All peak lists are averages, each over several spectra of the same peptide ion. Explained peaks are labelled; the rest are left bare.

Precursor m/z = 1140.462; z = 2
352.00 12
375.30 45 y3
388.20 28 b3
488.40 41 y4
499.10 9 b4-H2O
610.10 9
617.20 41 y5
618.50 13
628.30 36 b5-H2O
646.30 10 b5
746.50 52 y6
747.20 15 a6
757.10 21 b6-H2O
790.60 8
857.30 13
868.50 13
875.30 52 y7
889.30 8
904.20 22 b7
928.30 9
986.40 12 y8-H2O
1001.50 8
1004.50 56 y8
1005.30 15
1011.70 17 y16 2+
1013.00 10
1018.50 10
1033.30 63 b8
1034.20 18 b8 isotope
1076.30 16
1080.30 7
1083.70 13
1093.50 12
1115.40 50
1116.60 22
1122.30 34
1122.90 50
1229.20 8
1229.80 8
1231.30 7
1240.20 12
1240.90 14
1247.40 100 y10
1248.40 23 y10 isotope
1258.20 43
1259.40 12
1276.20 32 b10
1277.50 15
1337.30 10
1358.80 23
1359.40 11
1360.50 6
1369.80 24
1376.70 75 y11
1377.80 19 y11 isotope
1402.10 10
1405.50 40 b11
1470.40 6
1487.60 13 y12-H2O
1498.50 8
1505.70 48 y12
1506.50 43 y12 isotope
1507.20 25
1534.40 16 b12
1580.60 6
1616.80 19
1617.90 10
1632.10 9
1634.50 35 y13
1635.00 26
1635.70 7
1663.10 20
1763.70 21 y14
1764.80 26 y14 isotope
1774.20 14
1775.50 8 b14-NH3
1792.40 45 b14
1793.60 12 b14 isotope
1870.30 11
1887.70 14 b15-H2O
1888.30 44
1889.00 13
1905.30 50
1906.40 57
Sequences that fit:
1) EEEEEEEENEEEEEILSR - 99%
PTMs: none
Calculated monoisotopic mass: 2278.9085 Da
Explained intensity: 56%
Backbone bonds with an ion: 13 of 17
Residues the ladder does not order: N9-E10, L16-R18

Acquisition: Taxon: Rattus norvegicus. MS2 fragmentation method: CID. Fragment masses are of low resolution, good to about 0.5 m/z.